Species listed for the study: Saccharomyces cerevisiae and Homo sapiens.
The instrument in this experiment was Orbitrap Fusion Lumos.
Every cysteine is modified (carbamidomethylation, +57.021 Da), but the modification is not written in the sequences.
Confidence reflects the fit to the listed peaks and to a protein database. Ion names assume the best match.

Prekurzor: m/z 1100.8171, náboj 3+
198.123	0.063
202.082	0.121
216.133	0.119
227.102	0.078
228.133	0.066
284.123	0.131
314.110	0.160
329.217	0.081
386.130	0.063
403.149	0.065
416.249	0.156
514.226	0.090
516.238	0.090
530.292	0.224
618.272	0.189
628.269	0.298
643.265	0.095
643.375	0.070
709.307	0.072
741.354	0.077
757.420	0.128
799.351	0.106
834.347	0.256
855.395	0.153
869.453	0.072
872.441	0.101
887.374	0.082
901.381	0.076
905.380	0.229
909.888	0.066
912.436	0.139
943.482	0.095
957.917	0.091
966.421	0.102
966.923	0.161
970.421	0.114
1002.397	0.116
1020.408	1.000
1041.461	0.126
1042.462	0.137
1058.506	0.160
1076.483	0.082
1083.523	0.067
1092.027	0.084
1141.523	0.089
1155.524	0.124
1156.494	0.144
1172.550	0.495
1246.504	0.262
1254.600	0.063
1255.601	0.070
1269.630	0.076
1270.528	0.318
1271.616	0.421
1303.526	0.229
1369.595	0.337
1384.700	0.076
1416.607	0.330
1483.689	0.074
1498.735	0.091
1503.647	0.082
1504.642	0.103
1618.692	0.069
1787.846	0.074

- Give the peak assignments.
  {"internal-SN": 202.082, "y2-H3PO4": 216.133, "internal-PE": 227.102, "internal-NI": 228.133, "internal-ADP": 284.123, "y2": 314.110, "y3-H3PO4": 329.217, "b4": 403.149, "y4-H3PO4": 416.249, "y4": 514.226, "y5-H3PO4": 530.292, "b6": 618.272, "y5": 628.269, "b13-H2O++": 643.265, "y6-H3PO4": 643.375, "y6": 741.354, "y7-H3PO4": 757.420, "b8": 834.347, "y7": 855.395, "y8-H3PO4": 872.441, "b9-H2O": 887.374, "b9": 905.380, "b18++": 909.888, "y9-H3PO4": 943.482, "b19-NH3++": 957.917, "b19++": 966.421, "b19++ iso1": 966.923, "y8": 970.421, "b10-H2O": 1002.397, "b10": 1020.408, "y9": 1041.461, "y9 iso1": 1042.462, "y10-H3PO4": 1058.506, "y21-H3PO4++": 1092.027, "y10": 1156.494, "y11-H3PO4": 1172.550, "b12": 1246.504, "y11": 1270.528, "y12-H3PO4": 1271.616, "b13": 1303.526, "y12": 1369.595, "y13-H3PO4": 1384.700, "b14": 1416.607, "y14-H3PO4": 1498.735, "b15": 1503.647, "b15 iso1": 1504.642}

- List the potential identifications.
  ADSESKSEADPEGLSNSNIVNDADNINSIS(ph)K (very high)

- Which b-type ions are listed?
  b4, b6, b8, b9, b10, b12, b13, b14, b15, b18 and b19.